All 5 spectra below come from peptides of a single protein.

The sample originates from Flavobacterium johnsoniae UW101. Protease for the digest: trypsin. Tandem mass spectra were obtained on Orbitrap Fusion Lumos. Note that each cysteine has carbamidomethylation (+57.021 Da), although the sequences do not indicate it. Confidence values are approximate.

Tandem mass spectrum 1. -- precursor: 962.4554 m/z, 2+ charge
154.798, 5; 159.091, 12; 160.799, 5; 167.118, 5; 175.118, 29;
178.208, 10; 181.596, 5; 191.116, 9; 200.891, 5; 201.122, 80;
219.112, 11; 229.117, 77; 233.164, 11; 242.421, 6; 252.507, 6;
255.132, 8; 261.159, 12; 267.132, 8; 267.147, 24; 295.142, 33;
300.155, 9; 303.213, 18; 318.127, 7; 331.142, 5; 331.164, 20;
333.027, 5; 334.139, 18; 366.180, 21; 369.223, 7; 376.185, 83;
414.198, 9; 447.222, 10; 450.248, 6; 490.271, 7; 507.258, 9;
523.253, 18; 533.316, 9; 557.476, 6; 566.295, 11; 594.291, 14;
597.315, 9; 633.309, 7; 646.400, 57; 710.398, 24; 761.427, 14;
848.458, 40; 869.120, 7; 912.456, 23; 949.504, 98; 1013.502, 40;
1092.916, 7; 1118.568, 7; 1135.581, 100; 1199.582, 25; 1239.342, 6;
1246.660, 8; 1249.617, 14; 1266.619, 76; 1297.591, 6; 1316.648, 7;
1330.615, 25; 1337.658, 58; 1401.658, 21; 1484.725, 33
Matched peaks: 175.118 (y1), 303.213 (y2), 450.248 (y3), 597.315 (y4), 710.398 (y5), 912.456 (y7), 1013.502 (y8), 507.258 (y8++), 1199.582 (y9), 1330.615 (y10), 1401.658 (y11), 229.117 (b2), 376.185 (b3), 523.253 (b4), 594.291 (b5), 533.316 (y4-CH4SO), 646.400 (y5-CH4SO), 761.427 (y6-CH4SO), 848.458 (y7-CH4SO), 949.504 (y8-CH4SO), 1135.581 (y9-CH4SO), 1266.619 (y10-CH4SO), 1337.658 (y11-CH4SO), 1484.725 (y12-CH4SO), 201.122 (a2), 566.295 (a5), 366.180 (internal-FFA), 159.091 (imm. W)
Potential peptides: {"DLFFAMWTSDLFM[Oxidation]KR": 0.99}

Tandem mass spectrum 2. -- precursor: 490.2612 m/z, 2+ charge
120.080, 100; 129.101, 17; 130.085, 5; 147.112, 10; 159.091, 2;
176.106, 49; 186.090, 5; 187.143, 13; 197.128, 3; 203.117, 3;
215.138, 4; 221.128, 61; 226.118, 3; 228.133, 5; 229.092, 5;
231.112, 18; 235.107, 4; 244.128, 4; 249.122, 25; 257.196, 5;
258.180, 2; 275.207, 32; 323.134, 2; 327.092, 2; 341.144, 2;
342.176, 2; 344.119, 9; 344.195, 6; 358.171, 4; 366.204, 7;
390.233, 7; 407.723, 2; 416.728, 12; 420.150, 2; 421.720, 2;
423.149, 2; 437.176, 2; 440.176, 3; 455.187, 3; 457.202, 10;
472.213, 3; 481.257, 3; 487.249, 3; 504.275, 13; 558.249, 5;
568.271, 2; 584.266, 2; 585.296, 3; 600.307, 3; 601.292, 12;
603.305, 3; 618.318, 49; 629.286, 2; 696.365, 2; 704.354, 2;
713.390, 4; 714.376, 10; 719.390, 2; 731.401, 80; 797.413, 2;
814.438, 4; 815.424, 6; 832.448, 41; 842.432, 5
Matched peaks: 147.112 (y1), 275.207 (y2), 390.233 (y3), 504.275 (y4), 618.318 (y5), 731.401 (y6), 366.204 (y6++), 832.448 (y7), 416.728 (y7++), 249.122 (b2), 129.101 (y1-H2O), 130.085 (y1-NH3), 257.196 (y2-H2O), 258.180 (y2-NH3), 487.249 (y4-NH3), 244.128 (y4-NH3++), 600.307 (y5-H2O), 601.292 (y5-NH3), 713.390 (y6-H2O), 714.376 (y6-NH3), 814.438 (y7-H2O), 815.424 (y7-NH3), 407.723 (y7-H2O++), 231.112 (b2-H2O), 344.195 (b3-H2O), 221.128 (a2), 481.257 (precursor-H2O++), 187.143 (internal-TL-CO), 197.128 (internal-TL-H2O), 215.138 (internal-TL), 228.133 (internal-LN), 229.092 (internal-NN), 342.176 (internal-LNN), 344.119 (internal-NND), 358.171 (internal-NDK), 457.202 (internal-LNND), 472.213 (internal-NNDK), 120.080 (imm. F)
Potential peptides: {"FTLNNDKK": 0.99}

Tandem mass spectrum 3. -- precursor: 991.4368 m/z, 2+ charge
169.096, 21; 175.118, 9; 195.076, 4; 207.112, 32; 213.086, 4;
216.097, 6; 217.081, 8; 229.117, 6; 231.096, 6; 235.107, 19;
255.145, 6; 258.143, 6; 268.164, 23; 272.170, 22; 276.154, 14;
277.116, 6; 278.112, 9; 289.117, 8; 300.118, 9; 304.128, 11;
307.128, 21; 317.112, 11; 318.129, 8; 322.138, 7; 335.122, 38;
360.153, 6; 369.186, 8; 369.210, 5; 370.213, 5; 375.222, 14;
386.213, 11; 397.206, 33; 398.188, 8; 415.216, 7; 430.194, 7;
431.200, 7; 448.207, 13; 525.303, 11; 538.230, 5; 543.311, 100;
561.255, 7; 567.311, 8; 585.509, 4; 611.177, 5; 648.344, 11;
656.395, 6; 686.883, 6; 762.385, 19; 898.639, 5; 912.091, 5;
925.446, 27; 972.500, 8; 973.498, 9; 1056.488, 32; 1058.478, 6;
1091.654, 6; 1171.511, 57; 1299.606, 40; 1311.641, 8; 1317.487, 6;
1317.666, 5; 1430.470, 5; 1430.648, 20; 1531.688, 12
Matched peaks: 175.118 (y1), 272.170 (y2), 386.213 (y3), 648.344 (y5), 762.385 (y6), 925.446 (y7), 1056.488 (y8), 1171.511 (y9), 1299.606 (y10), 1430.648 (y11), 1531.688 (y12), 235.107 (b2), 322.138 (b3), 255.145 (y2-NH3), 369.186 (y3-NH3), 304.128 (b3-H2O), 207.112 (a2), 213.086 (internal-ET-H2O), 217.081 (internal-SE), 231.096 (internal-ET), 278.112 (internal-YN), 300.118 (internal-SET-H2O), 318.129 (internal-SET), 538.230 (internal-KDMY)
Potential peptides: {"SFSETMKDMYNYVNPR": 0.99}

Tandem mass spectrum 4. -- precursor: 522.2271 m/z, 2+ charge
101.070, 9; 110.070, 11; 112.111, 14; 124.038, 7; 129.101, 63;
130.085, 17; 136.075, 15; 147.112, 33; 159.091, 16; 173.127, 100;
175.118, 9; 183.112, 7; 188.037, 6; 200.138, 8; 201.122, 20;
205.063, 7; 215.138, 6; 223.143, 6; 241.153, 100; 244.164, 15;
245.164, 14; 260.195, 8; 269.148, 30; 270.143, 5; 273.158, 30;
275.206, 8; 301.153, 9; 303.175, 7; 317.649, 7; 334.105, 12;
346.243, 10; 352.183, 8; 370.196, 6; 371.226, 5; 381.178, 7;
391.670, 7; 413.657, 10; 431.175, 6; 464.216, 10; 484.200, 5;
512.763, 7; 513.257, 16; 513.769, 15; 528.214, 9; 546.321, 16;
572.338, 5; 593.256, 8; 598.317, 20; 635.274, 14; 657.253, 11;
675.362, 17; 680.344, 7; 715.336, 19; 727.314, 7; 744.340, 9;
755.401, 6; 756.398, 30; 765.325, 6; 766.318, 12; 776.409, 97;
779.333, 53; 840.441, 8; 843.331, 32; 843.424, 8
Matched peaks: 147.112 (y1), 381.178 (y3), 528.214 (y4), 657.253 (y5), 843.331 (y6), 201.122 (b2), 129.101 (y1-H2O), 130.085 (y1-NH3), 464.216 (y4-CH4SO), 593.256 (y5-CH4SO), 779.333 (y6-CH4SO), 413.657 (y6-NH3++), 183.112 (b2-H2O), 173.127 (a2), 159.091 (imm. W)
Potential peptides: {"TVWEM[Oxidation]SM[Oxidation]K": 0.99}

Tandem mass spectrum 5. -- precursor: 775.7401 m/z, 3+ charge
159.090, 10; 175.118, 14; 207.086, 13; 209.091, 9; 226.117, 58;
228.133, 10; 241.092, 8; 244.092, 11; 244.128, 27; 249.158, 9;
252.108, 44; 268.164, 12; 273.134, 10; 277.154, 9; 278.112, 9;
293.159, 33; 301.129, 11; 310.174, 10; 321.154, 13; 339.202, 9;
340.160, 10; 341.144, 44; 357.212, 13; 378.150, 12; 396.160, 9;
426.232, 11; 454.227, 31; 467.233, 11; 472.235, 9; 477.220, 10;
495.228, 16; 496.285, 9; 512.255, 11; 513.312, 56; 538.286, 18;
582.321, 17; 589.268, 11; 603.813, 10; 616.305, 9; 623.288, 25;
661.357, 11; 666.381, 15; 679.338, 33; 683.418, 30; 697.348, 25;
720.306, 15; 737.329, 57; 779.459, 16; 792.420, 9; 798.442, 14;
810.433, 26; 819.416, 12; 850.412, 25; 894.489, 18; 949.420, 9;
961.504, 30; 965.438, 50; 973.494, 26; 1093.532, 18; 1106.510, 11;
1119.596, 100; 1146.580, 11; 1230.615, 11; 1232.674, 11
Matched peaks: 310.174 (y2), 538.286 (y4), 666.381 (y5), 779.459 (y6), 894.489 (y7), 1119.596 (y9), 1232.674 (y10), 252.108 (b2), 396.160 (b4), 495.228 (b5), 623.288 (b6), 737.329 (b7), 850.412 (b8), 965.438 (b9), 1093.532 (b10), 603.813 (b11++), 378.150 (b4-H2O), 477.220 (b5-H2O), 720.306 (b7-NH3), 467.233 (a5), 226.117 (internal-GSV-H2O), 244.128 (internal-GSV), 339.202 (internal-IPQ), 341.144 (internal-PQD), 357.212 (internal-IDK), 454.227 (internal-IPQD), 472.235 (internal-DLKD), 582.321 (internal-PQDLK), 697.348 (internal-PQDLKD)
Potential peptides: {"HNGSVQNIDKIPQDLKDLYK": 0.99}

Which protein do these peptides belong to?
Ribonucleoside-diphosphate reductase (Fjoh_0521, A5FMM0).

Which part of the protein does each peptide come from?
SFSETMKDMYNYVNPR (92-107), DLFFAMWTSDLFMKR (326-340), HNGSVQNIDKIPQDLKDLYK (663-682), TVWEMSMK (683-690), FTLNNDKK (751-758).

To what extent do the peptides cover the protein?
The covered part amounts to 67 of 797 residues (8%).